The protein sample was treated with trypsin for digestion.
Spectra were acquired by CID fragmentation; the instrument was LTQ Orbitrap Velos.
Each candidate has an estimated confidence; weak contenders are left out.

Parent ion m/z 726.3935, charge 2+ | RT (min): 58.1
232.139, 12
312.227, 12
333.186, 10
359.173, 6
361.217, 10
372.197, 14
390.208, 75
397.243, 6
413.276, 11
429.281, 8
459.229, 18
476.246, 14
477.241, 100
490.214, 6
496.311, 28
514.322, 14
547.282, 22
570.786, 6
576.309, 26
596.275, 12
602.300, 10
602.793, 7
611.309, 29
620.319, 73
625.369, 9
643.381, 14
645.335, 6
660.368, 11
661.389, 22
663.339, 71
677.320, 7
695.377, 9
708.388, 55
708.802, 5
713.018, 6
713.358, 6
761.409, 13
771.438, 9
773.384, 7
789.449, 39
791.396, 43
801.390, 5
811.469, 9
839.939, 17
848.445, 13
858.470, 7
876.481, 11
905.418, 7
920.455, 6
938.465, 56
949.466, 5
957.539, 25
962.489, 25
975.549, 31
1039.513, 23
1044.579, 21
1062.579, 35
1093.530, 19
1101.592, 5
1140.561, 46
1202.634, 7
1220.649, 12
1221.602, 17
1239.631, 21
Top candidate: IVVTTFQSVSGTGR
Reliability: firm
Modified residues: none | Molecular formula: C63H106N18O21 | Theoretical neutral mass: 1450.7780 Da | Precursor mass error: -3.8 ppm | Matched intensity: 72% | Bonds covered: 11 of 13 | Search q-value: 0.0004 | Neutral mass: 1450.772 Da | Residues the ladder does not order: I1-V2, G13-R14
Marked peaks:
232.139  y2
333.186  y3
390.208  y4
477.241  y5
576.309  y6
663.339  y7
791.396  y8
938.465  y9
1039.513  y10
1140.561  y11
570.786  y11^2+
1239.631  y12
620.319  y12^2+
312.227  b3
413.276  b4
514.322  b5
661.389  b6
789.449  b7
876.481  b8
975.549  b9
1062.579  b10
1220.649  b12
372.197  y4-H2O
459.229  y5-H2O
645.335  y7-H2O
773.384  y8-H2O
920.455  y9-H2O
611.309  y12-H2O^2+
496.311  b5-H2O
643.381  b6-H2O
771.438  b7-H2O
858.470  b8-H2O
957.539  b9-H2O
1101.592  b11-H2O
1202.634  b12-H2O